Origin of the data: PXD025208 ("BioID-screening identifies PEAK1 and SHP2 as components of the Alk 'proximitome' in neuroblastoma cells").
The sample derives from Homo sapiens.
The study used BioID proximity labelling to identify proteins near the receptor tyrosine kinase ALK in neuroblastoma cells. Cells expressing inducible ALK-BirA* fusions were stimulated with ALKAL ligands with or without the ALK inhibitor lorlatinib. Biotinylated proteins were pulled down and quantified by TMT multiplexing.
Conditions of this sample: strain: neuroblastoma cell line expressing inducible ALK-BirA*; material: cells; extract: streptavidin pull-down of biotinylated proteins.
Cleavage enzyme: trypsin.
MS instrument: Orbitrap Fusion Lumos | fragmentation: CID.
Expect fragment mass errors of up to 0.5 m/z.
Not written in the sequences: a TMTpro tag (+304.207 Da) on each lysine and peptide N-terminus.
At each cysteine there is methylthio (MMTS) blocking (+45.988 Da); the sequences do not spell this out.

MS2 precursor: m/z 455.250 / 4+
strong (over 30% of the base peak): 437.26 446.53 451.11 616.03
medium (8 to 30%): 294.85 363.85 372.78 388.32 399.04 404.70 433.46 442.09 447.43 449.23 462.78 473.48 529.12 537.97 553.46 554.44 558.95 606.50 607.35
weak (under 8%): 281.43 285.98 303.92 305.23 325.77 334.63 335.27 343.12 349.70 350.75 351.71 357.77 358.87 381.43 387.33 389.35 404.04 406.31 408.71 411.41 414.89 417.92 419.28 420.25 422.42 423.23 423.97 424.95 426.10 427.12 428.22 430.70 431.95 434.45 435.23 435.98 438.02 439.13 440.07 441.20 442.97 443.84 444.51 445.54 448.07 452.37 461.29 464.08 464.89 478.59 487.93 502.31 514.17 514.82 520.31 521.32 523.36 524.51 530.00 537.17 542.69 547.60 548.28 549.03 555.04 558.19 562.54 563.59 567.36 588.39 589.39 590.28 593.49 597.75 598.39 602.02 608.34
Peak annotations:
mz,ion
294.85,y2(2+)
372.78,b4(2+)
404.70,y8(3+)
419.28,b1
437.26,b5(2+)
473.48,y6(2+)
520.31,b2
521.32,b2 M+1
537.97,y7(2+)
558.95,b8(2+)
588.39,y2
606.50,y8(2+)
616.03,b9(2+)
Candidate: NTSHETAANHK [99%]
PTMs: only the fixed ones; Chemical formula: C64[13C]14H126N20[15N]4O25; Share of listed intensity explained: 27%; Species: Homo sapiens